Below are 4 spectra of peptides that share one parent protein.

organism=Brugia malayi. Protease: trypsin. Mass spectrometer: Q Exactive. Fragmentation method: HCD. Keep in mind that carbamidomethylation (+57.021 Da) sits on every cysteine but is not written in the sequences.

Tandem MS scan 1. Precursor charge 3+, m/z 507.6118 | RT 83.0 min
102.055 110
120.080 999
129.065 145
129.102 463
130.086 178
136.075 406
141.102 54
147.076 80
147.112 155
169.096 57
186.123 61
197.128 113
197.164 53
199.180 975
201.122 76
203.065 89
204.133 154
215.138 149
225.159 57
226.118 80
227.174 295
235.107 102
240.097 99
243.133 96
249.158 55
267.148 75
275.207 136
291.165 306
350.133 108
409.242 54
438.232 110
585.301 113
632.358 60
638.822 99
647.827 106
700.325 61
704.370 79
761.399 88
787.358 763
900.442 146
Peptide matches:
1) LLEQYLEELDKK - 0.99
Labelled peaks:
mz,ion
102.055,immonium E
129.102,y1-H2O
130.086,y1-NH3
136.075,immonium Y
147.112,y1
199.180,a2
227.174,b2
275.207,y2
632.358,y5
638.822,y10-H2O^2
647.827,y10^2
704.370,y11^2
761.399,y6
Probable second peptide in the scan: LLSDFFSGK (2+), giving y2 204.133, y3 291.165, y4 438.232, y5 585.301, y6 700.325, y7 787.358, y8 900.442

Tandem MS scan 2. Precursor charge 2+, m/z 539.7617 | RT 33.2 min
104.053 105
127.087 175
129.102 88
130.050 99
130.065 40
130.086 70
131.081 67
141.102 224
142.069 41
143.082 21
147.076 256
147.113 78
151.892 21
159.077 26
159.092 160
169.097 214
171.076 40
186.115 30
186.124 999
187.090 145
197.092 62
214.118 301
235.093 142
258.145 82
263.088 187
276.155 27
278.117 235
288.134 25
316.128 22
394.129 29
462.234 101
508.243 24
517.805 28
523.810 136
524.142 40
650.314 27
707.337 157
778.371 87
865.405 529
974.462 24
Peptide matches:
1) NVSAGSTWEK - 0.99
Labelled peaks:
mz,ion
129.102,y1-H2O
130.086,y1-NH3
131.081,internal SA-CO
147.113,y1
159.077,internal SA
159.092,immonium W
186.124,a2
197.092,b2-NH3
214.118,b2
258.145,y2-H2O
276.155,y2
288.134,internal TW
316.128,internal WE
462.234,y3
650.314,y5
707.337,y6
778.371,y7
865.405,y8

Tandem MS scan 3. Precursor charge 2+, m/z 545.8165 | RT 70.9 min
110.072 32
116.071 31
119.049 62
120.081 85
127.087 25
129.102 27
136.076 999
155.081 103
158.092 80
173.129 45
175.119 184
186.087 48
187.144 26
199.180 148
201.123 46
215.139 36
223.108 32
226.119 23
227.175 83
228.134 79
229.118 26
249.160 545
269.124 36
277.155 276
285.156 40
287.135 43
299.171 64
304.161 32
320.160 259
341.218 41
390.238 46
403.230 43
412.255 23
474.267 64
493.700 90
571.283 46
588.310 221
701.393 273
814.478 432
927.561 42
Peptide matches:
1) YLLLNAVER - 0.99
Labelled peaks:
mz,ion
136.076,immonium Y
158.092,y1-NH3
175.119,y1
186.087,internal NA
199.180,internal LL-CO
201.123,internal VE-CO
227.175,internal LL
228.134,internal LN
229.118,internal VE
249.160,a2
277.155,b2
285.156,internal NAV
287.135,y2-NH3
299.171,internal LNA
304.161,y2
341.218,internal LLN
390.238,b3
403.230,y3
412.255,internal LLNA
474.267,y4
571.283,y5-NH3
588.310,y5
701.393,y6
814.478,y7
927.561,y8

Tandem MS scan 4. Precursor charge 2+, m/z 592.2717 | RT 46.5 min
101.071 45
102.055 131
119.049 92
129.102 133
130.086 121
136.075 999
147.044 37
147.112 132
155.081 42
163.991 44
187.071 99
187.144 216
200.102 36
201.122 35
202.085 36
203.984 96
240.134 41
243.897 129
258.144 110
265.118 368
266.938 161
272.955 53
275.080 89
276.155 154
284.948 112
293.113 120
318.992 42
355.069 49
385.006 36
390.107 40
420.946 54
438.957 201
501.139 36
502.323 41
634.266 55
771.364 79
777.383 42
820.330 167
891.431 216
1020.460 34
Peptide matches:
1) YENCDLLEK - 0.90
Labelled peaks:
mz,ion
102.055,immonium E
129.102,y1-H2O
130.086,y1-NH3
136.075,immonium Y
147.112,y1
258.144,y2-H2O
265.118,a2
275.080,internal NC
276.155,y2
293.113,b2
390.107,internal NCD
502.323,y4
777.383,y6
891.431,y7
1020.460,y8

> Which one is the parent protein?
Bm7628 (Bm7628, A0A0I9R350).

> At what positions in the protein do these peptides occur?
NVSAGSTWEK (733-742), YLLLNAVER (753-761), YENCDLLEK (992-1000), LLEQYLEELDKK (1131-1142).

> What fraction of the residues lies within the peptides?
40 of its 1158 residues (3%).